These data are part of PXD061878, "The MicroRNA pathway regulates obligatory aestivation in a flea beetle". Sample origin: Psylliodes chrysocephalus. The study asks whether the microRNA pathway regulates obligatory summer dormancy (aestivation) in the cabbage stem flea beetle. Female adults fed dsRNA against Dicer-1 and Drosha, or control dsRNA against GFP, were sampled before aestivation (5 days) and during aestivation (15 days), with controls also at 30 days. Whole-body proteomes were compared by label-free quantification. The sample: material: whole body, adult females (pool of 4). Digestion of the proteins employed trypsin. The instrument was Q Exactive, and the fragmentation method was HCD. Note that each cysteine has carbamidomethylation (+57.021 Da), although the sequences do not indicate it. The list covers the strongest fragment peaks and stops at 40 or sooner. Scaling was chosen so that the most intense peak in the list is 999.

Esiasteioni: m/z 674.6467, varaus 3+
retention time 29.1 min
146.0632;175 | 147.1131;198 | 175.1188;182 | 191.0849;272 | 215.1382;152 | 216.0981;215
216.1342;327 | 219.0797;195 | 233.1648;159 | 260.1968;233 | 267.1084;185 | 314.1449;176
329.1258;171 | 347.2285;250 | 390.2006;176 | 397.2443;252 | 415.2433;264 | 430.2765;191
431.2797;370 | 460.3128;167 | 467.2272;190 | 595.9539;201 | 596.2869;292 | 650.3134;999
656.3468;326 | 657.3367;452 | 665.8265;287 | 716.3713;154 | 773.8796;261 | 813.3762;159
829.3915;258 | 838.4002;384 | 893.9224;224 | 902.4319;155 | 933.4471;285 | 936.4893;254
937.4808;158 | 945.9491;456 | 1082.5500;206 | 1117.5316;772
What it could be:
1. MSQEDVSKPSPWPYNEK (0.99)
Monoisotopic mass: 2020.9200 Da; Bonds covered: 10 of 16; From protein: NADH dehydrogenase [ubiquinone] 1 alpha subcomplex subunit 10, mitochondrial (PSYICH_LOCUS6308, A0A9P0CRQ9); Position in protein: 40-56
Fragment assignments: 650.3134 is y5, 1117.5316 is y9, 945.9491 is y16^2, 838.4002 is y14^2, 216.1342 is int SK, 933.4471 is y7, 191.0849 is a2, 773.8796 is y13^2, 829.3915 is y14-H2O^2, 893.9224 is y15-NH3^2, 216.0981 is int SQ, 147.1131 is y1, 219.0797 is b2, 467.2272 is y7^2, 390.2006 is y3, 329.1258 is b3-H2O, 902.4319 is y15^2, 716.3713 is y12^2